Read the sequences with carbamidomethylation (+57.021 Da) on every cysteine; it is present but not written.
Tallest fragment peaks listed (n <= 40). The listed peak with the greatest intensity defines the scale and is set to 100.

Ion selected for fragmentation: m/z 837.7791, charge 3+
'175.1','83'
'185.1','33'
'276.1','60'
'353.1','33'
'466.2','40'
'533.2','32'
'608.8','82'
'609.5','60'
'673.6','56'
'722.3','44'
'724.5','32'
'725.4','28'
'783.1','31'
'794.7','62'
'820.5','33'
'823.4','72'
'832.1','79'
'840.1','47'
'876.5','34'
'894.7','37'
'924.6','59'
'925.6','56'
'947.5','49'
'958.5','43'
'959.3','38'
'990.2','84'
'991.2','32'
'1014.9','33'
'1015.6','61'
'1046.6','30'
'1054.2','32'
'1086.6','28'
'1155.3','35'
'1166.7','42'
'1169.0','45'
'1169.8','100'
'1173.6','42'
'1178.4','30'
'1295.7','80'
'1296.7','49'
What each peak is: y1 at 175.1 | y4 at 533.2 | y7 at 876.5 | y8 at 947.5 | y10^2 at 608.8 | y11^2 at 673.6 | y13^2 at 794.7 | y15^2 at 894.7 | y16^2 at 958.5 | y17^2 at 1014.9 | b1 at 185.1 | b6 at 724.5 | b8 at 924.6 | b10 at 1166.7 | b11 at 1295.7 | b13^2 at 783.1 | b17^2 at 990.2 | b18^2 at 1054.2 | b20^2 at 1169.0 | y9-NH3 at 1086.6 | precursor-H2O^3 at 832.1 | b11 iso1 at 1296.7
Peptide call: [Formyl]-RANLLQAEIEELRATLEQTER [55%] / other [45%]
Measured neutral mass: 2510.315 Da

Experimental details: Sample from Homo sapiens. Label-free proteomic profiling of healthy human skeletal muscle biopsies from two groups, to describe molecular differences in muscle under physiological conditions. The proteomes of the two groups were compared as part of a combined morphological, transcriptomic and proteomic study. The sample: material: skeletal muscle biopsy; clinical group: healthy (no neuromuscular disorder); extract: whole tissue protein lysate, tryptic digest. The protease used was trypsin. MS/MS on Orbitrap Fusion Lumos, fragmentation by HCD. The fragment scans are low resolution (about ±0.5 m/z).